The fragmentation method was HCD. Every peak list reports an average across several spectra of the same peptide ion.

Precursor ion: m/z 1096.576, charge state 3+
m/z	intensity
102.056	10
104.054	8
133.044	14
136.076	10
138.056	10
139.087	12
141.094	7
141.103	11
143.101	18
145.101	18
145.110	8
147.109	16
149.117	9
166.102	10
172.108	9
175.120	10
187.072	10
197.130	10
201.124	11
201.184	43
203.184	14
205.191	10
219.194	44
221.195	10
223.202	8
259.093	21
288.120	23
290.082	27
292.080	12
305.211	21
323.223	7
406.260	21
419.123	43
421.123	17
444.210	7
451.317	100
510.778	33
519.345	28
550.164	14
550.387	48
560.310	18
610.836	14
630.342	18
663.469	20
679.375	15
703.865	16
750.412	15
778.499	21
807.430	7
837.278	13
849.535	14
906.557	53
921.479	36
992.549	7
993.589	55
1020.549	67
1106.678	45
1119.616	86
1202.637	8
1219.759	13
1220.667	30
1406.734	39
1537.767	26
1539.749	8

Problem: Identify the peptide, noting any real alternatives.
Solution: [iTRAQ8plex]-TIC[Carbamidomethyl]AGNVVTGEMC[Carbamidomethyl]EELILSGADIVK[iTRAQ8plex], probability 99%

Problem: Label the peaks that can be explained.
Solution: y1 = 451.317; b8 = 1119.616; b7 = 1020.549; y7 = 993.589; y6 = 906.557; y2 = 550.387; y8 = 1106.678; internal-C[Carbamidomethyl]EE = 419.123; b11 = 1406.734; b6 = 921.479; b9 = 1220.667; b2 = 519.345; internal-C[Carbamidomethyl]E = 290.082; b12 = 1537.767; internal-TGE = 288.120; y4 = 778.499; intact tag = 305.211; internal-EE = 259.093; b1 = 406.260; y3 = 663.469; internal-EMC[Carbamidomethyl] = 421.123; b3 = 679.375; b4 = 750.412; immonium C(cam) = 133.044; internal-EMC[Carbamidomethyl]E = 550.164; y5 = 849.535; y9 = 1219.759; internal-MC[Carbamidomethyl] = 292.080; internal-VT = 201.124; immonium E = 102.056; internal-GE = 187.072; immonium M = 104.054; b5 = 807.430; a7 = 992.549